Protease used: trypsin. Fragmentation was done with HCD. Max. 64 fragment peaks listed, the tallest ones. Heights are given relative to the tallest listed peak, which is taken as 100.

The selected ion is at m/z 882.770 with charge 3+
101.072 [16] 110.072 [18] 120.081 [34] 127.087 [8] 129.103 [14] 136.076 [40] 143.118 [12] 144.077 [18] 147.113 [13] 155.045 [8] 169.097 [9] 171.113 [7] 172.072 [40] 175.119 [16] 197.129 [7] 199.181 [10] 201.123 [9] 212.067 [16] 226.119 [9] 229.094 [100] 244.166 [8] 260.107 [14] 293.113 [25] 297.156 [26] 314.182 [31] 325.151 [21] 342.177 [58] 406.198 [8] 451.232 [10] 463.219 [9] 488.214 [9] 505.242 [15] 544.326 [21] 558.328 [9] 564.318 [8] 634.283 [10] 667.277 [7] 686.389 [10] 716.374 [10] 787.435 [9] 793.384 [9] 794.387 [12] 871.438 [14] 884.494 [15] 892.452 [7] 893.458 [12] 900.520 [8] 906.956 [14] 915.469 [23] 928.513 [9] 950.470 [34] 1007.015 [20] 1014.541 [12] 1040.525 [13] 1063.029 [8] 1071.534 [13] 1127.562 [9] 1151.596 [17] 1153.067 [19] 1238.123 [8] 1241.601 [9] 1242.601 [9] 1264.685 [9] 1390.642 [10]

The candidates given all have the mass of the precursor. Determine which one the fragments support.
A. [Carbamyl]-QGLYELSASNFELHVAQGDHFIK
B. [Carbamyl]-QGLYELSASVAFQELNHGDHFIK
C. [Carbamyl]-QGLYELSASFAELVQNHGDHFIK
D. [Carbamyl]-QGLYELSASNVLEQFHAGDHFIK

Answer: A
Compare the matched b and y ions: 19 for A, 15 for B, 15 for C and 15 for D.

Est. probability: 99%
Matched peaks:
- 147.113: y1
- 544.326: y4
- 716.374: y6
- 915.469: y8
- 1014.541: y9
- 1151.596: y10
- 1264.685: y11
- 871.438: y15++
- 906.956: y16++
- 950.470: y17++
- 1007.015: y18++
- 1071.534: y19++
- 1153.067: y20++
- 1238.123: y22++
- 172.072: b1
- 229.094: b2
- 342.177: b3
- 505.242: b4
- 634.283: b5
- 129.103: y1-H2O
- 1063.029: y19-NH3++
- 212.067: b2-NH3
- 325.151: b3-NH3
- 488.214: b4-NH3
- 1241.601: b22-H2O++
- 144.077: a1
- 314.182: a3
- 143.118: int. GL-CO
- 171.113: int. GL
- 201.123: int. LS
- 293.113: int. YE
- 406.198: int. LYE
- 463.219: int. GLYE
- 101.072: Q immonium
- 110.072: H immonium
- 120.081: F immonium
- 136.076: Y immonium